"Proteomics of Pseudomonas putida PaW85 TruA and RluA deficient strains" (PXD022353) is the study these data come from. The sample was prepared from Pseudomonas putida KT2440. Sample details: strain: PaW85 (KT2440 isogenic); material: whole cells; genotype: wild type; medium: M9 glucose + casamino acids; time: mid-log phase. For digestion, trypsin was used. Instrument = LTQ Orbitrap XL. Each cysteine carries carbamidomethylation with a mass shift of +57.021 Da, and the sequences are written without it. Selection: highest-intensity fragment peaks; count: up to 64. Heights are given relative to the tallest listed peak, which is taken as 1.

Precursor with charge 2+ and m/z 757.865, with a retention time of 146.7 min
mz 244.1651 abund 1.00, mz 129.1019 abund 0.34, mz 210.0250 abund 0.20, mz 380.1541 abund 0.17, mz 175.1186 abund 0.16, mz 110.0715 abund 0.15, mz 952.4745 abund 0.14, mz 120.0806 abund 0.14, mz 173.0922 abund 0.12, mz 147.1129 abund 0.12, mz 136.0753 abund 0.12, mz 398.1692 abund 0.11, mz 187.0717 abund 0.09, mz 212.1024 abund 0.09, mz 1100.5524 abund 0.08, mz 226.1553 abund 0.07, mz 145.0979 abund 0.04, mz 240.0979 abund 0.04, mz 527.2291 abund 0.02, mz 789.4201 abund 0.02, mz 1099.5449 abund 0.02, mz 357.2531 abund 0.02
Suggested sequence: EGAGTFYDM(ox)VAIPK [99%]
Elemental formula: C68H103N15O22S
Theoretical neutral mass: 1513.7123 Da
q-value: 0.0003
Organism: Pseudomonas putida
Order not shown by the fragments: E1-G2, A3-T5, D8-A11
Fragment annotation: {"120.0806": "imm. F", "129.1019": "y1-H2O", "136.0753": "imm. Y", "147.1129": "y1", "187.0717": "b2", "226.1553": "y2-H2O", "240.0979": "b3-H2O", "244.1651": "y2", "357.2531": "y3", "398.1692": "b5-H2O", "789.4201": "y7", "952.4745": "y8", "1099.5449": "y9"}